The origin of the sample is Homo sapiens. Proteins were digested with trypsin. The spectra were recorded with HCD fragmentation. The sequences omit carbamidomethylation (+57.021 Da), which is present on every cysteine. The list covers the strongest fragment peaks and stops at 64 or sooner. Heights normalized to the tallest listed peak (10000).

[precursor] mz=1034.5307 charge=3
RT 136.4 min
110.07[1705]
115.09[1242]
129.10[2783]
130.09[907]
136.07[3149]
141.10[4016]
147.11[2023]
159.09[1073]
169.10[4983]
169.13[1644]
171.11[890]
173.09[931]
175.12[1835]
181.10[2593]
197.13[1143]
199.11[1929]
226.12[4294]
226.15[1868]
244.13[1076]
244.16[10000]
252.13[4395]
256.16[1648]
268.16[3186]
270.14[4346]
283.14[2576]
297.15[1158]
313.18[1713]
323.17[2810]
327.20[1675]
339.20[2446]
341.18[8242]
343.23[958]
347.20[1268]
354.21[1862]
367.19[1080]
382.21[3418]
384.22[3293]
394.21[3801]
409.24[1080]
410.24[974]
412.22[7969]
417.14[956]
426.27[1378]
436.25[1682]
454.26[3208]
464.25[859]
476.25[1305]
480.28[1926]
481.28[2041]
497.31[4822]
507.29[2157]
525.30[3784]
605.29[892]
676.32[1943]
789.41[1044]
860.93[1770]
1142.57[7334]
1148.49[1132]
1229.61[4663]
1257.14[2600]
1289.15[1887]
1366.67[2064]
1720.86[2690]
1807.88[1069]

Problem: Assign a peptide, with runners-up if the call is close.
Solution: APTAALPQGVVM[Oxidation]AASPGSLHSPQQLAEEATR
Probability: 0.99

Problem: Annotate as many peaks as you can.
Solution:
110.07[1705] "immonium H"
115.09[1242] "unassigned"
129.10[2783] "unassigned"
130.09[907] "unassigned"
136.07[3149] "unassigned"
141.10[4016] "a2"
147.11[2023] "unassigned"
159.09[1073] "unassigned"
169.10[4983] "b2"
169.13[1644] "unassigned"
171.11[890] "internal PT-CO"
173.09[931] "internal TA"
175.12[1835] "y1"
181.10[2593] "internal PT-H2O"
197.13[1143] "unassigned"
199.11[1929] "internal PT"
226.12[4294] "internal PQ"
226.15[1868] "unassigned"
244.13[1076] "internal TAA"
244.16[10000] "unassigned"
252.13[4395] "b3-H2O"
256.16[1648] "internal AAL"
268.16[3186] "unassigned"
270.14[4346] "b3"
283.14[2576] "internal PQG"
297.15[1158] "unassigned"
313.18[1713] "a4"
323.17[2810] "b4-H2O"
327.20[1675] "unassigned"
339.20[2446] "internal LPQ"
341.18[8242] "b4"
343.23[958] "unassigned"
347.20[1268] "y3"
354.21[1862] "unassigned"
367.19[1080] "unassigned"
382.21[3418] "internal PQGV"
384.22[3293] "a5"
394.21[3801] "b5-H2O"
409.24[1080] "unassigned"
410.24[974] "internal ALPQ"
412.22[7969] "b5"
417.14[956] "unassigned"
426.27[1378] "unassigned"
436.25[1682] "unassigned"
454.26[3208] "internal PTAAL"
464.25[859] "unassigned"
476.25[1305] "y4"
480.28[1926] "unassigned"
481.28[2041] "internal PQGVV"
497.31[4822] "a6"
507.29[2157] "b6-H2O"
525.30[3784] "b6"
605.29[892] "y5"
676.32[1943] "y6"
789.41[1044] "y7"
860.93[1770] "y16++"
1142.57[7334] "y10"
1148.49[1132] "unassigned"
1229.61[4663] "y11"
1257.14[2600] "unassigned"
1289.15[1887] "y25++"
1366.67[2064] "y12"
1720.86[2690] "y16"
1807.88[1069] "y17"

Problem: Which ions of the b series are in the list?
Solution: b2, b3, b4, b5 and b6.

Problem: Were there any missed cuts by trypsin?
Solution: The peptide contains none.